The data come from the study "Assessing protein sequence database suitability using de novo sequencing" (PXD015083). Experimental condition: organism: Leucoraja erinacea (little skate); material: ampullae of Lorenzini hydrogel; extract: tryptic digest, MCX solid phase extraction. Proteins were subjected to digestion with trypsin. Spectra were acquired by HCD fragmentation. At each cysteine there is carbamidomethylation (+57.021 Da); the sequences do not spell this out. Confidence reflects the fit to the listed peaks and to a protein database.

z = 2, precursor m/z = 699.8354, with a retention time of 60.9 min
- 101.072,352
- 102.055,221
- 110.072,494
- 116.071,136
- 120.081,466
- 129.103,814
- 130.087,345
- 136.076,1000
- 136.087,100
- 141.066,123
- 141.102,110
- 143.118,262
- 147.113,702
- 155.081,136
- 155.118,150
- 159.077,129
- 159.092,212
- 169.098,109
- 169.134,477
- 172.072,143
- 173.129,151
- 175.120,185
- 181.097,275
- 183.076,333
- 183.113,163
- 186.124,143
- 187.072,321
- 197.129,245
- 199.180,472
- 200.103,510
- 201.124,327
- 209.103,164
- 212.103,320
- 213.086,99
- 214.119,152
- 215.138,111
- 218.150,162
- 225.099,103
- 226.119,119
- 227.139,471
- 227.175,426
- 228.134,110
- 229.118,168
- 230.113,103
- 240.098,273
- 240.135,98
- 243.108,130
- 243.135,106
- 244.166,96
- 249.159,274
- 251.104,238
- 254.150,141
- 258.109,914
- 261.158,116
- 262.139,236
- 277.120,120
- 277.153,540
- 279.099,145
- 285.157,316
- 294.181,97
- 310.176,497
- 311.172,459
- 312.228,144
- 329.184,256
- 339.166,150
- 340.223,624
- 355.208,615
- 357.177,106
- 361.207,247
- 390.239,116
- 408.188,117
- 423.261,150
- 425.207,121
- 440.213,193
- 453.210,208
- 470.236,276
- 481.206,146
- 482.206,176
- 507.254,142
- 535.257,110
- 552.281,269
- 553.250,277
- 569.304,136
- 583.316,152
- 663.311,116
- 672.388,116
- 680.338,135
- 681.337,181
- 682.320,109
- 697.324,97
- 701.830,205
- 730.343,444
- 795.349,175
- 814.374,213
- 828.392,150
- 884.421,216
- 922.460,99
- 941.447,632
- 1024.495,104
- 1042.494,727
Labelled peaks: 102.055 [a1]; 110.072 [imm H]; 129.103 [y1-H2O]; 130.087 [y1-NH3]; 147.113 [y1]; 159.077 [a2]; 159.092 [imm W]; 187.072 [b2]; 201.124 [y2-NH3]; 218.150 [y2]; 228.134 [int. GAV]; 230.113 [a3]; 240.098 [b3-H2O]; 258.109 [b3]; 329.184 [a4]; 339.166 [b4-H2O]; 355.208 [y3]; 357.177 [b4]; 440.213 [b5-H2O]; 453.210 [y4-NH3]; 470.236 [y4]; 481.206 [int. DLDH]; 583.316 [y5]; 680.338 [y6-H2O]; 884.421 [y7]; 941.447 [y8]; 1042.494 [y9]
First choice: EGAVTGWDLDHAK
How sure: near certain, 99%
Other contenders: none
Mods: none | Calculated mass: 1397.6575 Da | Cleavages seen: 10 of 12 | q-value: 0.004 | From protein: Haptoglobin (J7FHC4) | Neutral mass: 1397.656 Da | Termini: one end was not made by the enzyme